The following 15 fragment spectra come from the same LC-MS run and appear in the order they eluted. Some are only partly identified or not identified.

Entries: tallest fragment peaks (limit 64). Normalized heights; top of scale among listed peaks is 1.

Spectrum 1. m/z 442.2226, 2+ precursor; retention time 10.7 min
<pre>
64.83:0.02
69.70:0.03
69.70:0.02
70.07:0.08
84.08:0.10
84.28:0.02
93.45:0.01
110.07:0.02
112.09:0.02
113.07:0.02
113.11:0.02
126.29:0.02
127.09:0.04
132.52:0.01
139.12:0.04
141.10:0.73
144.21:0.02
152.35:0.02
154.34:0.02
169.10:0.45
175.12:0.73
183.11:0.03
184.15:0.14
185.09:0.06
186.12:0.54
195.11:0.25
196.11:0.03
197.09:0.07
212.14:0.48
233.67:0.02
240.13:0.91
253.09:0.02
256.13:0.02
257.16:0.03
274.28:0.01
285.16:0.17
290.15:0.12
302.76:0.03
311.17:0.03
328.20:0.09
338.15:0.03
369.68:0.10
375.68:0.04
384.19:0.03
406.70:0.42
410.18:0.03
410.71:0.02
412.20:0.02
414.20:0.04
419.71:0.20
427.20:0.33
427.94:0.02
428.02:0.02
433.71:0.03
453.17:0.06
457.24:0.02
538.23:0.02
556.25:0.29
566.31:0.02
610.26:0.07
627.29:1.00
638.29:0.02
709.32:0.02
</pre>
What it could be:
* AK(cam)AEHDR - likely
Measured neutral mass: 882.431 Da
Interpreted peaks: 175.12 = y1, 290.15 = y2, 427.20 = y3, 556.25 = y4, 627.29 = y5, 406.70 = y6++, 257.16 = b2, 328.20 = b3, 457.24 = b4, 709.32 = b6, 410.18 = y3-NH3, 538.23 = y4-H2O, 610.26 = y5-NH3, 240.13 = b2-NH3, 311.17 = b3-NH3, 433.71 = p-NH3++, 253.09 = HD internal, 338.15 = AEH internal, 453.17 = AEHD internal, 110.07 = Imm-H, 112.09 = Imm-R-NH3

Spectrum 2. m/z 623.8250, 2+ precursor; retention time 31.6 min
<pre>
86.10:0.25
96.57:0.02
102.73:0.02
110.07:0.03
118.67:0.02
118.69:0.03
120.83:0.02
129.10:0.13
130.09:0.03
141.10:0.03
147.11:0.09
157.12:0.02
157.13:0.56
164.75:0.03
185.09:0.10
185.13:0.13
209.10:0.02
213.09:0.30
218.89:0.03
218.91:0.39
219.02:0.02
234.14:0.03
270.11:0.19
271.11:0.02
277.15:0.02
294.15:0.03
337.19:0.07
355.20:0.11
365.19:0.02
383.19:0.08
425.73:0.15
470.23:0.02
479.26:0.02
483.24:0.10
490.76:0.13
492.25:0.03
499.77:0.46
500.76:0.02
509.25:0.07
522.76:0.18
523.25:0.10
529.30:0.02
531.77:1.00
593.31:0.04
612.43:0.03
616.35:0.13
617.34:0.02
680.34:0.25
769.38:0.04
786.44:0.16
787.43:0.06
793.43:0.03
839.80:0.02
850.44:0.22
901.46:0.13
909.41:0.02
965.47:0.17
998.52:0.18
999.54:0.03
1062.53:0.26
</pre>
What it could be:
* ALPDGLSNK(cam)M(ox)K - likely
Measured neutral mass: 1245.635 Da
Interpreted peaks: 147.11 = y1, 294.15 = y2, 479.26 = y3, 593.31 = y4, 680.34 = y5, 793.43 = y6, 850.44 = y7, 425.73 = y7++, 965.47 = y8, 483.24 = y8++, 1062.53 = y9, 531.77 = y9++, 185.13 = b2, 129.10 = y1-H2O, 130.09 = y1-NH3, 998.52 = y9-CH4SO, 499.77 = y9-CH4SO++, 522.76 = y9-H2O++, 523.25 = y9-NH3++, 157.13 = a2, 185.09 = PD-CO internal, 213.09 = PD internal, 270.11 = PDG internal, 383.19 = LPDG internal, 86.10 = Imm-L/I

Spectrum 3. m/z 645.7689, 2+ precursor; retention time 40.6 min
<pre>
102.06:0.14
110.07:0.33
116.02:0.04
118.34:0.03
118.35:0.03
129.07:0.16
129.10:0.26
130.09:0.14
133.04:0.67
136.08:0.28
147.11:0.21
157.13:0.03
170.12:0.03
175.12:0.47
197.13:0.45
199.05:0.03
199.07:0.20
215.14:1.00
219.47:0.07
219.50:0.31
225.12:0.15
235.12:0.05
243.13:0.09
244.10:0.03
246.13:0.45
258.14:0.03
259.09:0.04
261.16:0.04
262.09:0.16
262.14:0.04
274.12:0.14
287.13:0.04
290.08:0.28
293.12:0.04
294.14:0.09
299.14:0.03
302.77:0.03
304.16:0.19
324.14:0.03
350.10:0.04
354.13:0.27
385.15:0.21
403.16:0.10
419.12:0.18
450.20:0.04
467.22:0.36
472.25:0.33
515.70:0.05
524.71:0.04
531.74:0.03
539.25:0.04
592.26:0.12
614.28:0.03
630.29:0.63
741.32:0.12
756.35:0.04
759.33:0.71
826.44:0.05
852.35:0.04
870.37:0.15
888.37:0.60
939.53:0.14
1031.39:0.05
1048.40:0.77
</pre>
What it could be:
* EIC(cam)EEYYER - confident
Bond coverage: 7 of 8; Measured neutral mass: 1289.523 Da; Residues the ladder does not order: E1-I2
Interpreted peaks: 175.12 = y1, 304.16 = y2, 467.22 = y3, 630.29 = y4, 759.33 = y5, 888.37 = y6, 1048.40 = y7, 524.71 = y7++, 243.13 = b2, 403.16 = b3, 287.13 = y2-NH3, 450.20 = y3-NH3, 741.32 = y5-H2O, 870.37 = y6-H2O, 515.70 = y7-H2O++, 225.12 = b2-H2O, 385.15 = b3-H2O, 102.06 = a1, 215.14 = a2, 246.13 = IC(cam)-CO internal, 259.09 = EE internal, 262.09 = C(cam)E-CO internal, 274.12 = IC(cam) internal, 290.08 = C(cam)E internal, 293.12 = EY internal, 419.12 = C(cam)EE internal, 133.04 = Imm-C(cam), 136.08 = Imm-Y

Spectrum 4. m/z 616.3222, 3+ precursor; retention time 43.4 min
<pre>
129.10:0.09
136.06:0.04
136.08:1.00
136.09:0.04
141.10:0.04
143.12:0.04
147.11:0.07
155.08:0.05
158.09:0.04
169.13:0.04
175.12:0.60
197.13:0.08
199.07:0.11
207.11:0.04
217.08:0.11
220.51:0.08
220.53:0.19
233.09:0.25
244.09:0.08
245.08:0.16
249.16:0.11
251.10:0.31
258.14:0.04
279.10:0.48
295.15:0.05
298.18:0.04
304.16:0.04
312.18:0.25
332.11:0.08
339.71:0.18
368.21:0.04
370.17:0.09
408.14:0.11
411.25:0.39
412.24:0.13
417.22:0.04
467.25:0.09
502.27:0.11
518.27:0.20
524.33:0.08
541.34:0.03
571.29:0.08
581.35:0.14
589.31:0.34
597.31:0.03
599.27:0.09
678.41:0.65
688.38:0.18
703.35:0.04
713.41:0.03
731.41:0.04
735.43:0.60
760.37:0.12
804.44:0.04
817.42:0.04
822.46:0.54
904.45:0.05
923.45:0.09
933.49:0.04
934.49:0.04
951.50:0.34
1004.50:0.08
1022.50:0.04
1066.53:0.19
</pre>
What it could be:
* EK(cam)LLTATESEVATQNR - possible
* (cam)-EKLLTATESEVATQNR - unlikely
* E(cam)KLLTATESEVATQNR - unlikely
The fragments leave the site open.
Measured neutral mass: 1845.945 Da
Interpreted peaks for the leading candidate: 175.12 = y1, 518.27 = y4, 589.31 = y5, 688.38 = y6, 817.42 = y7, 904.45 = y8, 541.34 = b4, 158.09 = y1-NH3

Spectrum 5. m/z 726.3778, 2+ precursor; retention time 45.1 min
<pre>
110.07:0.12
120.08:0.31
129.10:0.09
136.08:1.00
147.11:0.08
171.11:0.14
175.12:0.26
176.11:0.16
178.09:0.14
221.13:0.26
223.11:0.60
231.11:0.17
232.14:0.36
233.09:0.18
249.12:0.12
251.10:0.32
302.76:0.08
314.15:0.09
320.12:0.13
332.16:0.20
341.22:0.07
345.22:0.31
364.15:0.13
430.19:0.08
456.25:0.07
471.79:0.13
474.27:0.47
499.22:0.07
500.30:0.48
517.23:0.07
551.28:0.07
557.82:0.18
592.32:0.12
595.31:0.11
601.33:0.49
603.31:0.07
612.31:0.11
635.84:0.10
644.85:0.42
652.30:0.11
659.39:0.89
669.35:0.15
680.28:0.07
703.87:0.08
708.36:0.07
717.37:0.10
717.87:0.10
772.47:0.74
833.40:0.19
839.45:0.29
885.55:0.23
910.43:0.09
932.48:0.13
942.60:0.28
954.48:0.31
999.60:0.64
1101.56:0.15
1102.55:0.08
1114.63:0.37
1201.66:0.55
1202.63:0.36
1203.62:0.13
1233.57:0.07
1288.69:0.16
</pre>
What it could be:
* YSSDGGLIK(cam)EIGR - likely
Measured neutral mass: 1450.741 Da
Interpreted peaks: 175.12 = y1, 232.14 = y2, 345.22 = y3, 474.27 = y4, 659.39 = y5, 772.47 = y6, 885.55 = y7, 471.79 = y8++, 999.60 = y9, 500.30 = y9++, 1114.63 = y10, 557.82 = y10++, 1201.66 = y11, 601.33 = y11++, 1288.69 = y12, 644.85 = y12++, 251.10 = b2, 680.28 = b7, 456.25 = y4-H2O, 592.32 = y11-H2O++, 635.84 = y12-H2O++, 233.09 = b2-H2O, 320.12 = b3-H2O, 223.11 = a2, 717.37 = p-H2O++, 171.11 = GL internal, 341.22 = GGLI internal, 136.08 = Imm-Y, 717.87 = p-H2O++ iso1

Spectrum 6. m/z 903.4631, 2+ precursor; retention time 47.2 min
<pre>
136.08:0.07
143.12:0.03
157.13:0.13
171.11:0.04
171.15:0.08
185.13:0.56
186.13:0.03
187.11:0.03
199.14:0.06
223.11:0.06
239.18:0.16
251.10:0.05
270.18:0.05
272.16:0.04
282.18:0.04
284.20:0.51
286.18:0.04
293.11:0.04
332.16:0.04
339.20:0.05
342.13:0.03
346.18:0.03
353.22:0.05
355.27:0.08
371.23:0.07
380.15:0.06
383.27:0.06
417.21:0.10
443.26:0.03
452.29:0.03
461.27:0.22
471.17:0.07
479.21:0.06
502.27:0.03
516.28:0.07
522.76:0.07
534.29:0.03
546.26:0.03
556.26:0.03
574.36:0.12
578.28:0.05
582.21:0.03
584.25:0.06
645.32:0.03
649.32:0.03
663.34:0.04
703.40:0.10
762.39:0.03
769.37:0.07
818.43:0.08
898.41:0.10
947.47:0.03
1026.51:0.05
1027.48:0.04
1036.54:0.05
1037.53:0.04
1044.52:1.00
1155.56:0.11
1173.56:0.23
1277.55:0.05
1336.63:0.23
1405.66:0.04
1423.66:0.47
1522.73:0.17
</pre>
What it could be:
* IAVVSYEPEDEIK(cam)EK - unlikely
* IAVVSYEPEDEIKEK(cam) - unlikely
* IAVVSYEPEDEIKE(cam)K - unlikely
The fragments leave the site open.
Measured neutral mass: 1804.912 Da
Interpreted peaks for the leading candidate: 461.27 = y3, 574.36 = y4, 703.40 = y5, 818.43 = y6, 947.47 = y7, 1044.52 = y8, 522.76 = y8++, 1173.56 = y9, 1336.63 = y10, 1423.66 = y11, 1522.73 = y12, 185.13 = b2, 284.20 = b3, 383.27 = b4, 443.26 = y3-H2O, 1026.51 = y8-H2O, 1155.56 = y9-H2O, 578.28 = y9-H2O++, 1405.66 = y11-H2O, 452.29 = b5-H2O, 157.13 = a2, 355.27 = a4, 143.12 = AV-CO internal, 171.11 = AV internal, 171.15 = VV-CO internal, 187.11 = VS internal, 199.14 = VV internal, 223.11 = SY-CO internal, 251.10 = SY internal, 270.18 = AVV internal, 286.18 = VVS internal, 293.11 = YE internal, 342.13 = PED internal, 380.15 = SYE internal, 471.17 = EPED internal, 479.21 = VSYE internal, 584.25 = PEDEI internal, 769.37 = PEDEIK(cam) internal, 136.08 = Imm-Y

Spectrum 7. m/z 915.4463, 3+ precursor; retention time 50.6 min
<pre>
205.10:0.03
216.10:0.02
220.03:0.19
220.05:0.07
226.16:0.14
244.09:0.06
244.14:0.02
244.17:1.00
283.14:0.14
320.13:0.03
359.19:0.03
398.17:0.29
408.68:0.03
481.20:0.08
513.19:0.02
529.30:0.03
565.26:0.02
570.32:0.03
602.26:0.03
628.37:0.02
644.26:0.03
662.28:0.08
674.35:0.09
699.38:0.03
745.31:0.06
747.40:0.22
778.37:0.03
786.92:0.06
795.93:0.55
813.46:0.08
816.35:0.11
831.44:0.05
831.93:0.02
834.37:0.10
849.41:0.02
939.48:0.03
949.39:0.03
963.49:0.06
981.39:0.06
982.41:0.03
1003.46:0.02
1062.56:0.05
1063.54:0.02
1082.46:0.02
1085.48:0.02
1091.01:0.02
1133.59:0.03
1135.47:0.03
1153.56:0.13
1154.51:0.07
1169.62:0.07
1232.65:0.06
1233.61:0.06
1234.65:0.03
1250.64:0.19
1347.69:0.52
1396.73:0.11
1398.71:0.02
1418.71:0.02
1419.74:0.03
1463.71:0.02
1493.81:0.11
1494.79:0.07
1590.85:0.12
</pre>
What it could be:
* GFDPGQDTYTAPPPSGENVK(cm)VAVDPK - unlikely
Measured neutral mass: 2743.317 Da
Interpreted peaks: 244.17 = y2, 359.19 = y3, 529.30 = y5, 628.37 = y6, 699.38 = y13++, 1494.79 = y14, 831.93 = y16++, 205.10 = b2, 320.13 = b3, 602.26 = b6, 981.39 = b9, 226.16 = y2-H2O, 1135.47 = b11-H2O, 283.14 = PGQ internal, 398.17 = DPGQ internal, 565.26 = PPPSGE internal, 662.28 = PGQDTY internal

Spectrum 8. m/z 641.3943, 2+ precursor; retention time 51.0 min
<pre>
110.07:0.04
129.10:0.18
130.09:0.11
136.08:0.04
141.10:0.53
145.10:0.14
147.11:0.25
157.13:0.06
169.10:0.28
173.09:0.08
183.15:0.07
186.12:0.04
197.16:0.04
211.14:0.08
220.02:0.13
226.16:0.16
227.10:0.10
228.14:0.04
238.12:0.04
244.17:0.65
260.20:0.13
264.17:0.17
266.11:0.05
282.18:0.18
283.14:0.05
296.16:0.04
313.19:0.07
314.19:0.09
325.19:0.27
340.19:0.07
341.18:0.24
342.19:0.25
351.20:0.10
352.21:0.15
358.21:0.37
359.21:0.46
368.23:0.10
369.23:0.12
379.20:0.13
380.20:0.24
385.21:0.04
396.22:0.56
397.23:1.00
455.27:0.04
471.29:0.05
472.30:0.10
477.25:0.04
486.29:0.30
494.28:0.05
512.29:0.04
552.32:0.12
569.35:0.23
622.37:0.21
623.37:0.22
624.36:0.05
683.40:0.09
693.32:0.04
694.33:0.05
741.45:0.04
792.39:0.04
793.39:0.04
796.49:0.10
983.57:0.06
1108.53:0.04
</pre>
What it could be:
* K(cam)LLEAAIPELK - possible
Measured neutral mass: 1280.774 Da
Interpreted peaks: 147.11 = y1, 260.20 = y2, 486.29 = y4, 741.45 = y7, 983.57 = y9, 683.40 = b6, 796.49 = b7, 129.10 = y1-H2O, 130.09 = y1-NH3, 282.18 = b2-NH3

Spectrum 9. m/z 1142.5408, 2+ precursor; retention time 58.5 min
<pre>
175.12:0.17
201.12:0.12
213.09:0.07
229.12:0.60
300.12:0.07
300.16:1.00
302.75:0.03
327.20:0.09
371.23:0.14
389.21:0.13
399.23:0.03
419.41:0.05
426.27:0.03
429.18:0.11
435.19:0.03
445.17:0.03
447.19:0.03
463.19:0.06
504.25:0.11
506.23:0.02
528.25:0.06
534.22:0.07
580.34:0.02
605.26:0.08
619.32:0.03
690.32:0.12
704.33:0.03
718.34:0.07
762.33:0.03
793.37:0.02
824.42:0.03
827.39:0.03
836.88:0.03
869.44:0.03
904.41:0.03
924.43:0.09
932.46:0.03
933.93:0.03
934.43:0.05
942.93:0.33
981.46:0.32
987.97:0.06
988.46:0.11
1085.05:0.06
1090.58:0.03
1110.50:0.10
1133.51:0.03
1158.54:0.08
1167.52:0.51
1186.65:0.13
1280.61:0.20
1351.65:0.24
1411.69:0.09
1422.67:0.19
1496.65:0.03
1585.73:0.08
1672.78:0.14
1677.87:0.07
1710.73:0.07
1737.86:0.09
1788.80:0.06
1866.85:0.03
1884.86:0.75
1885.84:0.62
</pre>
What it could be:
* VEAVPDSYAALGEGPHWDVDR isolated at M+1 - confident
Bond coverage: 17 of 20; Measured neutral mass: 2283.067 Da (M+1 peak); Residues the ladder does not order: V1-E2, P5-D6, V19-D20
Interpreted peaks: 175.12 = y1, 389.21 = y3, 504.25 = y4, 690.32 = y5, 827.39 = y6, 924.43 = y7, 981.46 = y8, 1110.50 = y9, 1167.52 = y10, 1280.61 = y11, 1351.65 = y12, 1422.67 = y13, 1585.73 = y14, 793.37 = y14++, 1672.78 = y15, 836.88 = y15++, 1884.86 = y17, 942.93 = y17++, 229.12 = b2, 300.16 = b3, 399.23 = b4, 1866.85 = y17-H2O, 933.93 = y17-H2O++, 934.43 = y17-NH3++, 988.46 = b19-H2O++, 201.12 = a2, 371.23 = a4, 1133.51 = p-NH3++, 213.09 = PD internal, 300.12 = PDS internal, 463.19 = PDSY internal, 534.22 = PDSYA internal

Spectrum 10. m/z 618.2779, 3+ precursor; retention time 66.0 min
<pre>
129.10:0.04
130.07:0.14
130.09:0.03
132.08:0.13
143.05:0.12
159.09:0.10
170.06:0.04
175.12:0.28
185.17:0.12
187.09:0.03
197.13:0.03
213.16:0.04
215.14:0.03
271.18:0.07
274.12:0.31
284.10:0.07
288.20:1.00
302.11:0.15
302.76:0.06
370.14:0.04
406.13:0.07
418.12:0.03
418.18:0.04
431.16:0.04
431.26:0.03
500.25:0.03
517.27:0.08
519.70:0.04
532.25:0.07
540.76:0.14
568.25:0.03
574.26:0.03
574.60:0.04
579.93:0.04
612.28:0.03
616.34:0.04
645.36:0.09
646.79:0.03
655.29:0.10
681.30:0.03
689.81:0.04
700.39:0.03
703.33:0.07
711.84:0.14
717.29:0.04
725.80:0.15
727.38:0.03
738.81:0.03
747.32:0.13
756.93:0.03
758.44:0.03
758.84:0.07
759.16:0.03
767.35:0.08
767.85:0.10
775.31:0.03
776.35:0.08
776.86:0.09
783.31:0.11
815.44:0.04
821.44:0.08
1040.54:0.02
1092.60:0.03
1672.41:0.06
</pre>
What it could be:
* DWEINDLNAQVNDLR plus a calcium ion in place of two protons (+37.947 Da), site not determined - probable
Measured neutral mass: 1851.812 Da
Interpreted peaks: 175.12 = y1, 288.20 = y2, 517.27 = y4, 616.34 = y5, 815.44 = y7, 655.29 = y11++, 711.84 = y12++, 776.35 = y13++, 579.93 = y14+++, 302.11 = b2, 431.16 = b3, 271.18 = y2-NH3, 500.25 = y4-NH3, 727.38 = y6-NH3, 646.79 = y11-NH3++, 703.33 = y12-NH3++, 767.35 = y13-H2O++, 767.85 = y13-NH3++, 284.10 = b2-H2O, 274.12 = a2, 612.28 = p-H2O+++, 159.09 = Imm-W

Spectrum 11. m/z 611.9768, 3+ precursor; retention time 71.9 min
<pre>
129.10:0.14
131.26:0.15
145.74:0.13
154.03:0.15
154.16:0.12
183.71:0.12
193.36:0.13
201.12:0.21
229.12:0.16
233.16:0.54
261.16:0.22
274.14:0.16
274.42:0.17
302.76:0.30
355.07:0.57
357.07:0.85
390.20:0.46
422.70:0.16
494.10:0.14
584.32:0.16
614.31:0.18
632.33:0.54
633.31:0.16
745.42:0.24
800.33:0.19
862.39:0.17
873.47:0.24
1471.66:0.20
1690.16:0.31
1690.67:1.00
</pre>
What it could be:
* FIEVEEDVGALQN(deam)ELK - possible
* FIEVEEDVGALQ(deam)NELK - possible
The fragments leave the site open.
Measured neutral mass: 1832.909 Da
Interpreted peaks for the leading candidate: 632.33 = y5, 745.42 = y6, 873.47 = y8, 261.16 = b2, 390.20 = b3, 862.39 = b7, 129.10 = y1-H2O, 614.31 = y5-H2O, 233.16 = a2

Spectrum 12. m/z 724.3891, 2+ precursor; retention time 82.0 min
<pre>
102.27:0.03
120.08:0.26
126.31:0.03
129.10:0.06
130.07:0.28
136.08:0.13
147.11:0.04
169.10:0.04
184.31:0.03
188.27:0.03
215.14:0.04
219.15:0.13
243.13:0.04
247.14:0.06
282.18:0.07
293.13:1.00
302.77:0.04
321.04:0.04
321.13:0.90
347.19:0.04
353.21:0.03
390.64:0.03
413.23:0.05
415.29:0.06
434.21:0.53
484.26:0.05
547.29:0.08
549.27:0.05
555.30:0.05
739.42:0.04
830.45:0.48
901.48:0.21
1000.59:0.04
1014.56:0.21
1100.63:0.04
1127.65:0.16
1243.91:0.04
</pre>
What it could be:
* (+26)-YMILAPAIMAAEK - probable
Bond coverage: 7 of 12; Measured neutral mass: 1446.764 Da; Residues the ladder does not order: Y1-M2, P6-I8, M9-A10, A11-E12
Interpreted peaks: 147.11 = y1, 347.19 = y3, 549.27 = y5, 830.45 = y8, 901.48 = y9, 1014.56 = y10, 1127.65 = y11, 321.13 = b2, 434.21 = b3, 547.29 = b4, 129.10 = y1-H2O, 293.13 = a2, 169.10 = AP internal, 282.18 = LAP internal, 484.26 = PAIMA internal, 555.30 = PAIMAA internal, 136.08 = Imm-Y

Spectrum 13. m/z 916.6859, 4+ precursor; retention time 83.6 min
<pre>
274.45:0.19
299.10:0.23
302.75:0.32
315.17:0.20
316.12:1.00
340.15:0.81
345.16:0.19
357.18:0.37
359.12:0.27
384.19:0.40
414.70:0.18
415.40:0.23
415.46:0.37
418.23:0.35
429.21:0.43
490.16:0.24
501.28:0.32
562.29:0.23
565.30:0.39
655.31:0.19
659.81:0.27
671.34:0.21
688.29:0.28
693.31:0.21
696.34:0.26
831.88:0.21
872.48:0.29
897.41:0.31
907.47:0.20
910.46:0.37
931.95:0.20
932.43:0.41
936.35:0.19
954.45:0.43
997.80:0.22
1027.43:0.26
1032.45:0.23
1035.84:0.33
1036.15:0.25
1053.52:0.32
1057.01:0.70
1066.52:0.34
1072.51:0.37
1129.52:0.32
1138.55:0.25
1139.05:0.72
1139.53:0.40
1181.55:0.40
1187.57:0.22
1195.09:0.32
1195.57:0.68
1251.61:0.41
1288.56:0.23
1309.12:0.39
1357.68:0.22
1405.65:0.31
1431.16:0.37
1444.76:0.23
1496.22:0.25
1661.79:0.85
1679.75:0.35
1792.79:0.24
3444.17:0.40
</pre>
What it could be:
* NSNIELMDQDILYHLALGSESHDLQEMFGDVK isolated at M+2 - probable
Bond coverage: 17 of 31; Measured neutral mass: 3662.714 Da (M+2 peak); Residues the ladder does not order: N1-N3, E5-L6, M7-Q9, H14-L15, A16-E20, L24-E26, G29-D30, V31-K32
Interpreted peaks: 418.23 = y4, 565.30 = y5, 696.34 = y6, 1066.52 = y9, 1181.55 = y10, 659.81 = y11++, 1405.65 = y12, 931.95 = y17++, 1057.01 = y19++, 1138.55 = y20++, 1195.09 = y21++, 1251.61 = y22++, 1309.12 = y23++, 1496.22 = y26++, 997.80 = y26+++, 316.12 = b3, 429.21 = b4, 671.34 = b6, 1139.53 = b30+++, 1129.52 = y20-H2O++, 299.10 = b3-NH3, 1027.43 = b9-H2O, 315.17 = SNI internal, 357.18 = NIE internal, 359.12 = DQD internal, 1139.05 = y20++ iso1

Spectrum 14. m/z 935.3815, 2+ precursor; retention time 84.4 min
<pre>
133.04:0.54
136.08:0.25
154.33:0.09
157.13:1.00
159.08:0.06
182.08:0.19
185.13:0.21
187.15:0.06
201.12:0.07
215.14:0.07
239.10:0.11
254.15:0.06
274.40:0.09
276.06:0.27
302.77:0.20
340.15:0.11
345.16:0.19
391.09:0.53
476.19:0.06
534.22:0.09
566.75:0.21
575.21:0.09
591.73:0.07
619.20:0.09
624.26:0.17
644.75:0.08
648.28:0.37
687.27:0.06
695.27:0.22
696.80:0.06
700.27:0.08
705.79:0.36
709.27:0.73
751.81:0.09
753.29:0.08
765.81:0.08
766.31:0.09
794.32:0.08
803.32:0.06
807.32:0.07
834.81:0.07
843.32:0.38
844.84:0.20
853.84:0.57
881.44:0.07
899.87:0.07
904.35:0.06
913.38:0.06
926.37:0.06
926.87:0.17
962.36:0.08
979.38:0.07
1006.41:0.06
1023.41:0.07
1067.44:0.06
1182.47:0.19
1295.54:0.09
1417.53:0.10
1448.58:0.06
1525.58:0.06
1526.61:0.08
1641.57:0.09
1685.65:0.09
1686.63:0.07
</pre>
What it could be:
* AIC(cam)DDLDQTFAELTGY with a calcium ion in place of two protons (+37.947 Da); the site is not settled - probable
Measured neutral mass: 1868.748 Da
Interpreted peaks: 182.08 = y1, 239.10 = y2, 340.15 = y3, 1067.44 = y9, 1182.47 = y10, 1295.54 = y11, 1525.58 = y13, 1685.65 = y14, 185.13 = b2, 345.16 = b3, 575.21 = b5, 803.32 = b7, 1417.53 = b12, 913.38 = b8-H2O, 157.13 = a2, 926.37 = p-H2O++, 926.87 = p-NH3++, 391.09 = C(cam)DD internal, 133.04 = Imm-C(cam), 136.08 = Imm-Y

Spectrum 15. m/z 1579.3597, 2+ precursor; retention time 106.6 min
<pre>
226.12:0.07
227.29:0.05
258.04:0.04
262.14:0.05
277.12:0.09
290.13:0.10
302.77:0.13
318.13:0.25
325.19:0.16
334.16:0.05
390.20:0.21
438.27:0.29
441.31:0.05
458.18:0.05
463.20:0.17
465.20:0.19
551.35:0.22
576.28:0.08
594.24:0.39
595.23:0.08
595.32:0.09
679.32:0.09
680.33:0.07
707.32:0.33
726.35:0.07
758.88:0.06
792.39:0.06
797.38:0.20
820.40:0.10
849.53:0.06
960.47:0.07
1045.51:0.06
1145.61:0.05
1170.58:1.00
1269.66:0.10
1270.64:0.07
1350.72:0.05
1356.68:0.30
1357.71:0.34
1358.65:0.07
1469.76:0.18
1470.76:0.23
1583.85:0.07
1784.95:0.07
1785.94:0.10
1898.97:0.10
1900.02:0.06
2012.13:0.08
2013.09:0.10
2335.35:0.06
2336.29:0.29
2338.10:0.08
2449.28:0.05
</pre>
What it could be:
* MWFEILPGAVIITTLLSVPIYAMYGLDK isolated at M+3 - confident
Bond coverage: 14 of 27; Measured neutral mass: 3156.705 Da (M+3 peak); Residues the ladder does not order: M1-W2, P7-A9, V10-I12, T13-L15, P19-Y21, M23-L26, D27-K28
Interpreted peaks: 262.14 = y2, 726.35 = y6, 797.38 = y7, 1170.58 = y10, 1269.66 = y11, 1356.68 = y12, 1469.76 = y13, 1784.95 = y16, 318.13 = b2, 465.20 = b3, 594.24 = b4, 707.32 = b5, 820.40 = b6, 1045.51 = b9, 290.13 = a2, 679.32 = a5, 226.12 = PGA internal, 277.12 = FE internal, 325.19 = PGAV internal, 334.16 = WF internal, 390.20 = FEI internal, 438.27 = PGAVI internal, 463.20 = WFE internal, 551.35 = PGAVII internal, 576.28 = WFEI internal, 1470.76 = y13 iso1, 1785.94 = y16 iso1

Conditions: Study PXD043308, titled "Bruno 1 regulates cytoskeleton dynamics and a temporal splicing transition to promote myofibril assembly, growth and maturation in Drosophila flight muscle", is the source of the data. Species sampled: Drosophila melanogaster. Recorded for this sample: material: flight muscle. The proteins were cleaved with trypsin. For these measurements the instrument was Q Exactive HF and fragmentation was done by HCD.